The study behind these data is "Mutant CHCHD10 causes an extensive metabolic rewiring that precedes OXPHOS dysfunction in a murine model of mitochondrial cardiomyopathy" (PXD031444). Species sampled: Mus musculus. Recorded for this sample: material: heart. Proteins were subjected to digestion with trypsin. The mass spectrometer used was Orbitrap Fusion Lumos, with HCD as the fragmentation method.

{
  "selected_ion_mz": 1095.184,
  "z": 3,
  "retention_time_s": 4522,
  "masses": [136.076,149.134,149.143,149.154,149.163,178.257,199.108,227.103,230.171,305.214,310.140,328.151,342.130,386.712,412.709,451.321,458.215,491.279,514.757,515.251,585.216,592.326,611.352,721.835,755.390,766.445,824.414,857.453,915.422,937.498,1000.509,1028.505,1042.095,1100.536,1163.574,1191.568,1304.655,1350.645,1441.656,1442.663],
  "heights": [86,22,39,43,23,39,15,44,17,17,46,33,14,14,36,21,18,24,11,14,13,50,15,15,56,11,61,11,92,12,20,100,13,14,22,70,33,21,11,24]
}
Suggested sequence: (tmtpro)-GETYC(cam)LYLPETFPEDGGEYM(ox)C(cam)K(tmtpro)
P(correct): 90%
Calculated mass: 3282.5056 Da
Explained intensity: 65%
Order not shown by the fragments: G1-E2, P9-M20
Peak labels: 451.321 -> y1, 611.352 -> y2, 491.279 -> b2, 592.326 -> b3, 755.390 -> b4, 915.422 -> b5, 1028.505 -> b6, 1191.568 -> b7, 1304.655 -> b8, 857.453 -> y4-64, 1100.536 -> y7-64, 1441.656 -> y10-64, 1000.509 -> a6, 1163.574 -> a7, 199.108 -> int PE-28, 227.103 -> int PE, 310.140 -> int PET-18, 328.151 -> int PET, 342.130 -> int PED, 585.216 -> int PEDGGE, 136.076 -> imm. Y, 305.214 -> intact tag